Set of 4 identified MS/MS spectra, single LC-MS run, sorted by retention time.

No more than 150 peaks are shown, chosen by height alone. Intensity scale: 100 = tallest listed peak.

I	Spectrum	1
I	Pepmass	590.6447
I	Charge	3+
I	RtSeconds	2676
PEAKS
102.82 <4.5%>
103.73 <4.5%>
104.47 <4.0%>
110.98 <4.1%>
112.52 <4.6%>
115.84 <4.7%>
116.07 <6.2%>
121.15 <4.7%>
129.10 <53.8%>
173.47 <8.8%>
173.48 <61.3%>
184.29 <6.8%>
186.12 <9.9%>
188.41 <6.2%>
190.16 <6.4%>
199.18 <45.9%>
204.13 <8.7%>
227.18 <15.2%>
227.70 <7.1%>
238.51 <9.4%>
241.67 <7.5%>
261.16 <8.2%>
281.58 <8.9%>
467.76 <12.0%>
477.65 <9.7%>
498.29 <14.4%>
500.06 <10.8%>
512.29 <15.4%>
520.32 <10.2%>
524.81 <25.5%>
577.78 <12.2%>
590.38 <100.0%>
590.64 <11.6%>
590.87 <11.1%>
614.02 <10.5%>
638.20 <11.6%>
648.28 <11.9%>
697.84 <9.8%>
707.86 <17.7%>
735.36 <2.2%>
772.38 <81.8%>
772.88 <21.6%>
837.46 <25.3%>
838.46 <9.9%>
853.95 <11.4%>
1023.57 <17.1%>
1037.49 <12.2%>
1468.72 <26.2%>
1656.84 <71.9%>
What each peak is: y2 +KG (204.13) | y3 +G (261.16) | y6 +EEE (648.28) | y12(2+) (707.86) | y13(2+) +E (772.38) | y14 +L (1656.84) | b2 +LL (227.18) | b8 (1023.57) | b8(2+) (512.29) | y2-H2O (186.12) | a2 (199.18) | prec(3+) (590.64) | y13(2+) isotope (772.88)
Peptide: LLENLRFHVEEEGKG
Assignment confidence: 99%
Lower-ranked matches: none found

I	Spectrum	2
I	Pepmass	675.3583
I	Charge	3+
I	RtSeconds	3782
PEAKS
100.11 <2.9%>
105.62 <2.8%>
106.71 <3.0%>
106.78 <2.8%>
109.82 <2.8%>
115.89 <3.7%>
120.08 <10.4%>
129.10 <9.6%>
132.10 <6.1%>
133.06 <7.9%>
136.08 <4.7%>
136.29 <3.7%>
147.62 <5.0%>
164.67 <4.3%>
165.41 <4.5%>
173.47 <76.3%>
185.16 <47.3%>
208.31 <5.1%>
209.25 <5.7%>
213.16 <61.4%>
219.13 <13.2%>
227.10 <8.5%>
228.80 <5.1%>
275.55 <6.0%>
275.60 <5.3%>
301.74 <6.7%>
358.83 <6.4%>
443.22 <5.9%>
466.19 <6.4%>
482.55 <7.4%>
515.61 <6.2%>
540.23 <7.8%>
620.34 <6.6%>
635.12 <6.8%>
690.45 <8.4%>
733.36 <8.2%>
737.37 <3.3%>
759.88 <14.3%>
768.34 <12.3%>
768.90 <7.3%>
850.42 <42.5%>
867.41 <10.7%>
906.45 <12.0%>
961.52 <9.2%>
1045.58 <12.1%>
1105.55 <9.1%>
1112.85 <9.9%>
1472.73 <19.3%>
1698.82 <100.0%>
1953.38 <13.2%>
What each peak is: y4 (540.23) | y6 +LD (768.34) | y7 +V (867.41) | y13 (1472.73) | y15 +PE (1698.82) | y16(2+) +L (906.45) | b2 +VL (213.16) | b12-NH3(2+) (620.34) | a2 (185.16) | PE internal (227.10) | VLDD internal (443.22) | imm. Y (136.08)
Peptide: VLLPEYGGTKVVLDDKDY
Assignment confidence: 90%
Lower-ranked matches: none found

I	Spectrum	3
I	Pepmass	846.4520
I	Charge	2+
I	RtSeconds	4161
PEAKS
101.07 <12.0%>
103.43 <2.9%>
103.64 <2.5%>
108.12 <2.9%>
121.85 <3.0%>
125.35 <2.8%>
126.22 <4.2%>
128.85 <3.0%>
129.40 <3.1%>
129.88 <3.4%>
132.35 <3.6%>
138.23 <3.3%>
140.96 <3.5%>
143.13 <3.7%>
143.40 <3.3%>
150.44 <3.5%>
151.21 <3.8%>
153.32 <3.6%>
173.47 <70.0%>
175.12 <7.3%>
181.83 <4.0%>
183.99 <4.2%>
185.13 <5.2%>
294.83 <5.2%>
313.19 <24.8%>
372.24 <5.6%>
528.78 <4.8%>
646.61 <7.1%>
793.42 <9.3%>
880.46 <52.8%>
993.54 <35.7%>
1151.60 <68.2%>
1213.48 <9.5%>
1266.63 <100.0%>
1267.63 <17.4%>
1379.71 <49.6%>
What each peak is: y1 +R (175.12) | y6 (793.42) | y7 +S (880.46) | y8 +L (993.54) | y10 +GT (1151.60) | y11 +D (1266.63) | y12 +I (1379.71) | b2 +LA (185.13) | b3 +Q (313.19) | imm. Q (101.07) | y11 isotope (1267.63)
Peptide: LAQIDGTLSTIEFQR
Assignment confidence: 99%
Lower-ranked matches: none found

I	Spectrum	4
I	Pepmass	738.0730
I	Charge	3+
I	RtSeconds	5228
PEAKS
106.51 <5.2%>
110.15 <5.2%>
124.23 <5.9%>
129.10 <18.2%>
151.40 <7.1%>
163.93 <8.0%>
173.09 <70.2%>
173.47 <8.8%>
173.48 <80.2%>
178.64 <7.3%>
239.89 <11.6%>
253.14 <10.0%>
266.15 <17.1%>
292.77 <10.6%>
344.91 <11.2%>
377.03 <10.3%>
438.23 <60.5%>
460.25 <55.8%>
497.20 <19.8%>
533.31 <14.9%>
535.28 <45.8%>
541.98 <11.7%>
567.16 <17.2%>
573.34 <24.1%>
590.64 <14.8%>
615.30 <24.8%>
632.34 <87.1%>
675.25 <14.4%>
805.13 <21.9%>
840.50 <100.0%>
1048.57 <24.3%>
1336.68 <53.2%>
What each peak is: y2 +PG (173.09) | y5 +PPA (438.23) | y6 +P (535.28) | y7 +P (632.34) | b6 (533.31) | b9 +PPL (840.50) | b15-H2O (1336.68) | PPA internal (266.15) | PPAPP internal (460.25) | PPAPPL internal (573.34)
Peptide: APVPPAPPLPGDSGTIIPPPPAPG
Assignment confidence: 90%
Lower-ranked matches: none found

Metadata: Origin (species): Homo sapiens. Sample conditions: material: B lymphoblastoid cells (EBV-transformed), HLA-DQ8 immunopurified peptides; extract: anti-HLA-DQ immunoaffinity, acid elution. No digest: the peptides were measured without adding a protease. Instrument used: Orbitrap Fusion.